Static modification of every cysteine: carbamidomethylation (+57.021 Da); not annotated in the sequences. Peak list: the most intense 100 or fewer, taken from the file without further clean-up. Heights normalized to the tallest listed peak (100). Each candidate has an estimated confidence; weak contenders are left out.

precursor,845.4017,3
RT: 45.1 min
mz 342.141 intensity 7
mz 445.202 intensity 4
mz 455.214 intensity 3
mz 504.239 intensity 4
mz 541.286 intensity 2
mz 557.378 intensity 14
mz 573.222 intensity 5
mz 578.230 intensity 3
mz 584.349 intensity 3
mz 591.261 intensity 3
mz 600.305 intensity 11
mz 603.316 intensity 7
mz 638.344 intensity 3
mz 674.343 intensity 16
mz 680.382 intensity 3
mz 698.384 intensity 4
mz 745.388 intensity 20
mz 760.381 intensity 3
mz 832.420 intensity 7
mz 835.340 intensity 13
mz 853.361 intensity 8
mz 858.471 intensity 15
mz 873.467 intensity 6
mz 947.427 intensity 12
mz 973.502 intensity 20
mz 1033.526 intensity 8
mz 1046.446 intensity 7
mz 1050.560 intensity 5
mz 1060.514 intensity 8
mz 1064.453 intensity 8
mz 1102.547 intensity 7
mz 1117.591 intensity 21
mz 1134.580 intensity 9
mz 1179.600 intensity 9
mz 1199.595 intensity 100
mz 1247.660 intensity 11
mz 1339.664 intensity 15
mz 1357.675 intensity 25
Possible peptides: {"QFWEFDPNLGTPEDLAAVEEAR": 0.99}
Calculated monoisotopic mass: 2533.1761 Da | Share of listed intensity explained: 68% | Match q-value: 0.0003 | Precursor neutral mass: 2533.183 Da | Residues whose order the peaks leave open: Q1-E4, F5-D6, P7-N8, G10-T11, E19-R22
Peaks accounted for:
m/z 455.214: PEDL internal
m/z 504.239: y4
m/z 578.230: WEFD internal
m/z 591.261: b4
m/z 600.305: y11^2
m/z 603.316: y5
m/z 674.343: y6
m/z 745.388: y7
m/z 832.420: y16-18^2
m/z 835.340: b6-18
m/z 853.361: b6
m/z 858.471: y8
m/z 973.502: y9
m/z 1046.446: b8-18
m/z 1064.453: b8
m/z 1102.547: y10
m/z 1199.595: y11
m/z 1339.664: y13-18
m/z 1357.675: y13

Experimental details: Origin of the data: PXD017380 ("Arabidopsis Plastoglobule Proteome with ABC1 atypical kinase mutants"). Origin (species): Arabidopsis thaliana. Cleaved with trypsin. The peptides were measured on Q Exactive.